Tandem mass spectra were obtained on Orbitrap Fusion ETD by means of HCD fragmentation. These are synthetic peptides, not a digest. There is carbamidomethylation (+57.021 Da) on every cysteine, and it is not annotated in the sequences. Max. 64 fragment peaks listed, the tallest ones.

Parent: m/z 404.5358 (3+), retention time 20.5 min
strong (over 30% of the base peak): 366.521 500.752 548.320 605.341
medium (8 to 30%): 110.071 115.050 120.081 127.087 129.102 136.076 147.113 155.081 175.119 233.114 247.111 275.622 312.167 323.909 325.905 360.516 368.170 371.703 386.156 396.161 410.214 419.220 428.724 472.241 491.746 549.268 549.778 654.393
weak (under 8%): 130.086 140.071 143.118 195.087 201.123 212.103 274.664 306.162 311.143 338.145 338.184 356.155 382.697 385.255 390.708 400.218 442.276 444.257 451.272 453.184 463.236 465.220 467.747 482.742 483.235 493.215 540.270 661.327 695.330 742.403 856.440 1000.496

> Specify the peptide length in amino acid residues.
Peptide length = 13 residues.

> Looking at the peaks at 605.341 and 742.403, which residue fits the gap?
Measured gap 137.062 versus residue mass 137.059: a match to histidine (H).

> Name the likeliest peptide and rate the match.
GGPGSGGHGPLRY
Reliability: high, 99%

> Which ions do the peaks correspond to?
imm H = 110.07 | b2+ = 115.05 | int GP-CO = 127.09 | imm Y = 136.08 | int GP = 155.08 | int GH = 195.09 | b3+ = 212.10 | y4++ = 274.66 | b5-H2O+ = 338.15 | y2+ = 338.18 | b5+ = 356.16 | y11+++ = 366.52 | y6++ = 371.70 | y7++ = 400.22 | y8++ = 428.72 | y3+ = 451.27 | y9-H2O++ = 463.24 | y9++ = 472.24 | y10-H2O++ = 491.75 | int PGSGGH = 493.22 | y10++ = 500.75 | y11-H2O++ = 540.27 | y4+ = 548.32 | y5+ = 605.34 | y6+ = 742.40 | y8+ = 856.44 | y10+ = 1000.50